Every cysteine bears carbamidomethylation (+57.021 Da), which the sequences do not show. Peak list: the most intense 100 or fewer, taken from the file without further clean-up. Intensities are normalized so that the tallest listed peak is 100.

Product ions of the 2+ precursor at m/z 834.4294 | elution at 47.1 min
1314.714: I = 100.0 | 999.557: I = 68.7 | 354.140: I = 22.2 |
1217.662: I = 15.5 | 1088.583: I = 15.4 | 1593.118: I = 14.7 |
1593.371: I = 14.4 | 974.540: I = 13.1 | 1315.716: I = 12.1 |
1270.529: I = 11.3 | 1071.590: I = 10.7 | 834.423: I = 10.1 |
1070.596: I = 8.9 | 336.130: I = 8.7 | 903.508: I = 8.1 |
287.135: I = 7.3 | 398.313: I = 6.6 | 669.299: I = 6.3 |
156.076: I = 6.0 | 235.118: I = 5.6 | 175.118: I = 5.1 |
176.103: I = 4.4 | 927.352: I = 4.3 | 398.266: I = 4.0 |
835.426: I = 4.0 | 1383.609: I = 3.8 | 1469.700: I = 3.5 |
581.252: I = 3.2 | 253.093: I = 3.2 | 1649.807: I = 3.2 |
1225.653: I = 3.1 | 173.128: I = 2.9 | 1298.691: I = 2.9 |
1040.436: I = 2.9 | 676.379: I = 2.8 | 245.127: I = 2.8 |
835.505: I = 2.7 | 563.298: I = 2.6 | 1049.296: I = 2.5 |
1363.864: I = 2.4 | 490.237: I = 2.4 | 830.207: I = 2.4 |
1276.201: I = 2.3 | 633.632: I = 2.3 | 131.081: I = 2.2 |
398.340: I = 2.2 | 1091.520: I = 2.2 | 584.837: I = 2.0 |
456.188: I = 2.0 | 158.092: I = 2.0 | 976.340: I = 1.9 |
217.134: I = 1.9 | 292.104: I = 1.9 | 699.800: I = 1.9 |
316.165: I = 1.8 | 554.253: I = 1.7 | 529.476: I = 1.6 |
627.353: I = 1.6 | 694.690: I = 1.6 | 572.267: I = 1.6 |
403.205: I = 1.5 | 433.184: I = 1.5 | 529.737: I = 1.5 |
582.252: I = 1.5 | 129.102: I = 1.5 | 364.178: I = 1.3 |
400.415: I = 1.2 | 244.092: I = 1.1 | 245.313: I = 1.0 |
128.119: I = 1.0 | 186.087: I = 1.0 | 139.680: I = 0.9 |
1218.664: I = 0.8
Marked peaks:
| m/z | ion |
|---|---|
| 175.12 | y1+ +R |
| 403.21 | y3+ +NN |
| 490.24 | y4+ +S |
| 999.56 | y9+ |
| 1070.60 | y10+ +A |
| 1217.66 | y11+ +F |
| 1314.71 | y12+ +P |
| 354.14 | b3+ +TDH |
| 669.30 | b6+ +PFA |
| 158.09 | y1-NH3+ |
| 336.13 | b3-H2O+ |
| 433.18 | b4-H2O+ |
| 834.42 | precursor++ |
| 217.13 | int(PF-CO) |
| 235.12 | int(HP) |
| 245.13 | int(PF) |
| 253.09 | int(DH) |
| 316.17 | int(PFA) |
| 627.35 | int(PFAPIT) |
| 1218.66 | y11+ iso1 |
| 1315.72 | y12+ iso1 |
Peptide candidates:
  TDHPFAPITVVSNNR (99%)
PTMs: none
Precursor mass error: +0.9 ppm
Protein's organism: Schistosoma mansoni
Residues the ladder does not order: T1-H3, P7-V11
Likely co-fragmented peptide: SIEDHNANLIIMGSR, charge 2, m/z 835.42; its peaks: y5+ 563.30, b5+ 582.25, y6+ 676.38, y8+ 903.51, y9+ 974.54, y10+ 1088.58, y11+ 1225.65

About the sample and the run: Sample source (organism): Schistosoma mansoni. Recorded for this sample: material: esophageal fragment of adult worm; time: adult, 45 days after mouse infection. The proteins were cleaved with trypsin. Spectra were acquired on Q Exactive HF.